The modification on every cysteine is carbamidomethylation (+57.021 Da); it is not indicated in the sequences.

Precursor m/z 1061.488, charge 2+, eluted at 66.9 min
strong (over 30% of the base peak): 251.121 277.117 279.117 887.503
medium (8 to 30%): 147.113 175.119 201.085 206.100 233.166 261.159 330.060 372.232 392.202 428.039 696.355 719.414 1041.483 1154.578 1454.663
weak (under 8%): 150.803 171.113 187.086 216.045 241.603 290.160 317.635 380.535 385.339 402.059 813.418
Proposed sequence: MFIFEGNEIETDSEGYLK
Confidence in the match: highly likely, 90%
Elemental formula: C95H140N20O33S
Share of listed intensity explained: 59%
Cleavages seen: 7 of 17
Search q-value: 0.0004
Observed mass: 2120.961 Da
Stretches of unproven order: M1-F2, F4-E5, G6-E8, E10-D12, S13-L17
Fragment ions: 147.113 -> y1 +K, 696.355 -> y6, 1041.483 -> y9 +ETD, 1154.578 -> y10 +I, 1454.663 -> y13 +GNE, 279.117 -> b2 +MF, 392.202 -> b3 +I, 251.121 -> a2, 233.166 -> int(FI-CO), 261.159 -> int(FI), 277.117 -> int(FE)

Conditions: Phosphopeptide enrichment by HAMMOC; proteomics LC-MS/MS processed with MaxQuant. Protease for the digest: trypsin.